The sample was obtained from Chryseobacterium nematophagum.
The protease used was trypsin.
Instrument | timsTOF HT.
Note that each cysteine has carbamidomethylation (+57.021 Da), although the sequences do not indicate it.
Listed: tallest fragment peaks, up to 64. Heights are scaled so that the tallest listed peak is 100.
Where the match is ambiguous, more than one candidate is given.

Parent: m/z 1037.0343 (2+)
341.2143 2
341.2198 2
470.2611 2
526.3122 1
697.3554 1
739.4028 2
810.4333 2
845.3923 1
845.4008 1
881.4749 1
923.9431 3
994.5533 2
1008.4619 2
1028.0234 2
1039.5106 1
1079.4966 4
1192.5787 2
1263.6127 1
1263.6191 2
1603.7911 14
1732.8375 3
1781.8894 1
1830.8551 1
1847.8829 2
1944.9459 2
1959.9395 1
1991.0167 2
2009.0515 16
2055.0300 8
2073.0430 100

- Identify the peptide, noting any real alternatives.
  IINEPTAAALAYGM[Oxidation]DKNHK
Probability correct: 0.99
Lower-ranked matches: nothing close

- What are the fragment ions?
  341.2198: b3 | 470.2611: b4 | 526.3122: y4 | 739.4028: b7 | 810.4333: b8 | 845.3923: y7 | 881.4749: b9 | 923.9431: y17++ | 994.5533: b10 | 1008.4619: y8 | 1028.0234: parent-H2O++ | 1079.4966: y9 | 1192.5787: y10 | 1263.6127: y11 | 1603.7911: y15 | 1732.8375: y16 | 1959.9395: y18 | 2073.0430: parent

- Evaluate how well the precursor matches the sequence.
  theoretical_mz=1037.0253; error=+8.7 ppm.

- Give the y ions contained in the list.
  y4, y7, y8, y9, y10, y11, y15, y16, y17 and y18.